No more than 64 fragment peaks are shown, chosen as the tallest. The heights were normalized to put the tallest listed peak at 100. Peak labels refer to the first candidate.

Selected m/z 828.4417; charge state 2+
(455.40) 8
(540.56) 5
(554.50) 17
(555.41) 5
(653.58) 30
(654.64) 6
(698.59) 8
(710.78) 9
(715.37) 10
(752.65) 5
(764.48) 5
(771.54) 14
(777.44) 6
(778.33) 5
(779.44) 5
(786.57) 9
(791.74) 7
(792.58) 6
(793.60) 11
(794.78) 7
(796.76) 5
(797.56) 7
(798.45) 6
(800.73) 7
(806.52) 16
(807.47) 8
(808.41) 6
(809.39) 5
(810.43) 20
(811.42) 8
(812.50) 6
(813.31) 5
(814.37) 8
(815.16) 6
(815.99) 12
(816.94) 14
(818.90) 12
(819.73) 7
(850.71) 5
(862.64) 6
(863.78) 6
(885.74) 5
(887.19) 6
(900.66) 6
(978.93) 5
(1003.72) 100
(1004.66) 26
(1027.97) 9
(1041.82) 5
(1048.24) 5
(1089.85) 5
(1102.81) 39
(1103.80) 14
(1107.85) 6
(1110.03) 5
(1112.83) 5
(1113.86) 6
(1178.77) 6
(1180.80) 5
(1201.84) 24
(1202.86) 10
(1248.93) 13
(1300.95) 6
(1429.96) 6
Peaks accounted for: {"y7+": 793.60, "y9+ +PL": 1003.72, "y10+ +V": 1102.81, "y11+ +V": 1201.84, "y12+ +V": 1300.95, "y13+ +E": 1429.96, "b4+": 455.40, "b5+ +V": 554.50, "b6+ +V": 653.58, "b8+ +PL": 863.78, "b9+ +D": 978.93, "b10+ +E": 1107.85, "b10-H2O+": 1089.85, "b5+ isotope": 555.41, "b6+ isotope": 654.64, "y7+ isotope": 794.78, "y9+ isotope": 1004.66, "y10+ isotope": 1103.80, "y11+ isotope": 1202.86}
Match: LLEVVVPLDESDEAK
Certainty: 99%
Bond coverage: 8 of 14; Residues whose order the peaks leave open: P7-L8, S11-K15

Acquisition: The sample analysed here came from Selaginella moellendorffii. The sample: run type: fraction series; material: green tissue; extract: native protein extract, size exclusion chromatography; fraction: SEC fraction 23. Proteins were cut into peptides with trypsin. Instrument for these spectra: Orbitrap Fusion Lumos. Fragment masses are of low resolution, good to about 0.5 m/z.